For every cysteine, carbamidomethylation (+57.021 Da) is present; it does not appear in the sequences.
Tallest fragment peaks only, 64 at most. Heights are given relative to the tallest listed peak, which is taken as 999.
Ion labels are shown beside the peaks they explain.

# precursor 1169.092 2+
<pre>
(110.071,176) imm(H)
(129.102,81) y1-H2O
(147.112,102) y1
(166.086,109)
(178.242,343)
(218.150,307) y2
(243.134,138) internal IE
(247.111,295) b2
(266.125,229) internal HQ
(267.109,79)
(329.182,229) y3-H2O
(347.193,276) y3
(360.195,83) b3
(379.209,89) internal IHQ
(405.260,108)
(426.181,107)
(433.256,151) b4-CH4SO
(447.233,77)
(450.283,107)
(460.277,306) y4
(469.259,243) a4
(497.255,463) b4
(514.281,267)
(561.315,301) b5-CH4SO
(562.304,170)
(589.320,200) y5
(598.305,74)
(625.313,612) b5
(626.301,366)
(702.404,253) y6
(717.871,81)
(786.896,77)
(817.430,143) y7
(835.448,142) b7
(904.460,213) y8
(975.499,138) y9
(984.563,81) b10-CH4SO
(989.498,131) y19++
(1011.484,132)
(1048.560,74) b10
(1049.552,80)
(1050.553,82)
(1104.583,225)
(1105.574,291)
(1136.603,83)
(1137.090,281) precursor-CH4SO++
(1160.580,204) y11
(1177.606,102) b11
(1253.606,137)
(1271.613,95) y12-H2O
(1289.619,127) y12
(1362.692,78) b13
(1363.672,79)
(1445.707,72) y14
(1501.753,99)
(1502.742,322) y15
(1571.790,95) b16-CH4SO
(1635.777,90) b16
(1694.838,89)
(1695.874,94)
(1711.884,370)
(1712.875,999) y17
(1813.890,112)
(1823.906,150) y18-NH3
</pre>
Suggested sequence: VM[Oxidation]IHQPLGGVQ[Deamidated]GQASDIEIEAK (0.99)
Molecular formula: C100H165N27O35S
Cleavages seen: 17 of 21
From protein: ATP-dependent Clp protease proteolytic subunit (clpP, A0A2M8M9X5)
Location: 147-168
Protein's organism: Prevotella intermedia
Neutral mass: 2336.169 Da

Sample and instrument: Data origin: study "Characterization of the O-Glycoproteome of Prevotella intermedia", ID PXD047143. organism=Prevotella intermedia ATCC 25611 = DSM 20706. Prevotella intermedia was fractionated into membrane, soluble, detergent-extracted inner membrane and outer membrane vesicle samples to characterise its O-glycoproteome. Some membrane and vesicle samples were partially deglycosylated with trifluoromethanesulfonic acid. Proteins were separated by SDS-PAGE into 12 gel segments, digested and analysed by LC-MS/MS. The sample: strain: ATCC 25611. Protease used: trypsin. Fragmentation: HCD; instrument: Orbitrap Fusion Lumos.